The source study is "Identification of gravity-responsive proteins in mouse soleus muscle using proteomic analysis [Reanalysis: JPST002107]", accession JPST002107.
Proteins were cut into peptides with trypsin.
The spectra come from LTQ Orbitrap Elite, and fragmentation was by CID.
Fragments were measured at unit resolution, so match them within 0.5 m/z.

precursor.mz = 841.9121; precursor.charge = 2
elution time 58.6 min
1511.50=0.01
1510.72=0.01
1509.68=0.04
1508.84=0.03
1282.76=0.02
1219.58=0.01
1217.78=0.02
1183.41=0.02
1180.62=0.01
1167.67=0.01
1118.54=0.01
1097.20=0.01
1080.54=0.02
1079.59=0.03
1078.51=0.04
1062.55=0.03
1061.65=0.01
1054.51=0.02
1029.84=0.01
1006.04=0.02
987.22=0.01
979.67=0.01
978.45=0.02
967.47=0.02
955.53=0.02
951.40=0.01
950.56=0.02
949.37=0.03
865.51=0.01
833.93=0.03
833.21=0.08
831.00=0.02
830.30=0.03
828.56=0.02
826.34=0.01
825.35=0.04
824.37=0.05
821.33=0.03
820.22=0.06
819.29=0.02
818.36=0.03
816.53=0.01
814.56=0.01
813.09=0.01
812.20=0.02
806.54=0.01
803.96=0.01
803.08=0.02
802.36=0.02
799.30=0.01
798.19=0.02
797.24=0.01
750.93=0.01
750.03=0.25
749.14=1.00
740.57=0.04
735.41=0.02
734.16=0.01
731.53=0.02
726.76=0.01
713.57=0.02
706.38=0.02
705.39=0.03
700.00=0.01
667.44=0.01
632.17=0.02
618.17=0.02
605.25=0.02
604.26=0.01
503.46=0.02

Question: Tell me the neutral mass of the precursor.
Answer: Result 1681.810 Da; calc: (m/z − 1.00728) × 2.

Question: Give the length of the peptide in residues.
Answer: The peptide is 14 residues long.

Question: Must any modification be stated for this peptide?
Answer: Modifications to report: none.

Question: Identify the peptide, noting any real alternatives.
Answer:
1) ADYVREMLTTQAER: 0.99

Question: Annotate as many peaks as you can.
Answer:
* 705.39 = y6
* 749.14 = y12++
* 818.36 = y7
* 819.29 = y7 isotope
* 833.21 = parent-H2O++
* 949.37 = y8
* 1062.55 = b9-NH3
* 1078.51 = y9
* 1508.84 = b13
* 1509.68 = b13 isotope

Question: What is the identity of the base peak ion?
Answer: The peak at m/z 749.14 is the ion y12++, which here means the last 12 residues (YVREMLTTQAER), charge 2+.